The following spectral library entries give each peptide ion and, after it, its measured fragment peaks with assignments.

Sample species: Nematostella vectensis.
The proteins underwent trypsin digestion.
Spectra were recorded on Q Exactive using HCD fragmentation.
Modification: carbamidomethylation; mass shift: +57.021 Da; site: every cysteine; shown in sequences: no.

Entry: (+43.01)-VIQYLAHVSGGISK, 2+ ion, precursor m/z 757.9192
(110.072;475) immonium H
(115.087;478) a1
(120.081;895)
(129.102;811) y1-18
(130.087;258) y1-17
(136.076;392) immonium Y
(143.081;904) b1
(147.113;423) y1
(175.119;216)
(185.165;260)
(213.160;199)
(216.133;211) y2-18
(234.145;920) y2
(242.150;950) int. IQ
(245.128;225)
(256.165;895) b2
(267.149;234)
(341.218;238)
(384.224;683) b3
(399.223;233)
(405.216;294) int. IQY
(461.271;216) y5
(547.287;648) b4
(548.302;786) y6
(566.313;320) y11^2
(621.332;219) y12-18^2
(621.829;587) y12-17^2
(630.339;377) y12^2
(647.374;333) y7
(686.882;649) y13^2
(736.417;387)
(736.915;403)
(749.411;378) precursor-17^2
(784.430;764) y8
(855.467;999) y9
(943.537;201)
(968.548;836) y10
(1131.612;852) y11
(1242.662;230)
(1259.671;362) y12
Chance of being right: 90%